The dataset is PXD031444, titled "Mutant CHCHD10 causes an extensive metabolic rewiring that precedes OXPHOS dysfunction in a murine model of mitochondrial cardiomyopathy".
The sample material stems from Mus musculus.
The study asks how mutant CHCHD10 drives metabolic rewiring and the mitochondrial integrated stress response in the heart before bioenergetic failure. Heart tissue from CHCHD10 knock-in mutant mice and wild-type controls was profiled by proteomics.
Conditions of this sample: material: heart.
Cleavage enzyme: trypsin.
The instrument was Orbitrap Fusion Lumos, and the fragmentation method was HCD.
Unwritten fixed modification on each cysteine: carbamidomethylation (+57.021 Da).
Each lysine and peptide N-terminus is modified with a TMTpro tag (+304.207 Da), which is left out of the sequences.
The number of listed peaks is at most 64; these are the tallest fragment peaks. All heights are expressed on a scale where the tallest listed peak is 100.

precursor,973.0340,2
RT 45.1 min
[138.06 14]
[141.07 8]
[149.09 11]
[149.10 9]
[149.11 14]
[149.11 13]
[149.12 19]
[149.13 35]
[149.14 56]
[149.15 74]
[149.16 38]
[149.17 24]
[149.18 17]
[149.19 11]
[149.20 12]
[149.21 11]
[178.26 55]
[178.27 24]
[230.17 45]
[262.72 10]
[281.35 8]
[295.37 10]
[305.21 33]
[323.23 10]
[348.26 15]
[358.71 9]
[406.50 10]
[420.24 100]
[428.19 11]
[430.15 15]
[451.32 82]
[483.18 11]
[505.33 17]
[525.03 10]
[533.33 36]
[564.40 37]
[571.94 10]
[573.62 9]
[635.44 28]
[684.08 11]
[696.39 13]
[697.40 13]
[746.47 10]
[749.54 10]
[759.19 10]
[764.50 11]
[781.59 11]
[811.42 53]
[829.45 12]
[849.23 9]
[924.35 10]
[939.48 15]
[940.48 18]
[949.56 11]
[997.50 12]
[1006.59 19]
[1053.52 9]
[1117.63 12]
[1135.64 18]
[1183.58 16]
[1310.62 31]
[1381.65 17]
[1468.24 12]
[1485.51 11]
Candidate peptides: {"DIYDQGGEQAIK": "99%"}
Mass error: +4.4 ppm
Matched intensity: 39%
Bond coverage: 10 of 11
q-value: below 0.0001
From protein: DnaJ homolog subfamily A member 4 (Dnaja4, Q9JMC3)
Location: 62-73
Protein's organism: Mus musculus
Measured neutral mass: 1944.053 Da
Order taken from the database: E8-Q9
Peaks accounted for: 420.24 -> b1, 451.32 -> y1, 811.42 -> b4, 564.40 -> y2, 533.33 -> b2, 305.21 -> tag ion, 1310.62 -> b9, 635.44 -> y3, 1006.59 -> y7, 1381.65 -> b10, 505.33 -> a2, 939.48 -> b5, 696.39 -> b3, 1117.63 -> y8-NH3, 949.56 -> y6, 746.47 -> y4-NH3, 1053.52 -> b7